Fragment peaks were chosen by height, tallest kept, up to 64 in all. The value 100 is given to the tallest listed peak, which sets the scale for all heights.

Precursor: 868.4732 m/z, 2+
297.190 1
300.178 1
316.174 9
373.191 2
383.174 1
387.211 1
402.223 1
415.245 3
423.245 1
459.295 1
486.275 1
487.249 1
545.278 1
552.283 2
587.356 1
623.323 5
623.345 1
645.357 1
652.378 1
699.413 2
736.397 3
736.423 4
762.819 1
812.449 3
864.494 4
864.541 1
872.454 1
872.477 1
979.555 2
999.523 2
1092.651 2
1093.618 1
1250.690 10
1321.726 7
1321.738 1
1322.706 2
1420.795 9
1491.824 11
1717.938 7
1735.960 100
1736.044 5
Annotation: 423.245 = y3 +TFR, 552.283 = y4 +E, 623.323 = y5 +A, 736.397 = y6 +I, 864.494 = y7 +K, 1250.690 = y11, 1321.726 = y12 +A, 1420.795 = y13 +V, 1491.824 = y14 +A, 316.174 = b3 +LMA, 415.245 = b4 +V, 486.275 = b5 +A, 872.454 = b9, 1735.960 = p
Possible identities:
#1 LMAVAGTLDKIAETFR (confidence 99%)
Modified residues: none; Formula: C77H130N20O23S; Monoisotopic mass: 1734.9338 Da; Mass error: -1.1 ppm; Matched intensity: 76%; Bonds covered: 9 of 15; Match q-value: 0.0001; Precursor neutral mass: 1734.932 Da; Order taken from the database: L1-M2, G6-D9, T14-R16

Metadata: Sample organism: Arabidopsis thaliana. Sample details: material: seedlings; time: 10 days; extract: anti-GFP immunoprecipitation. The peptides result from digestion with trypsin. MS/MS on timsTOF Pro, fragmentation by CID.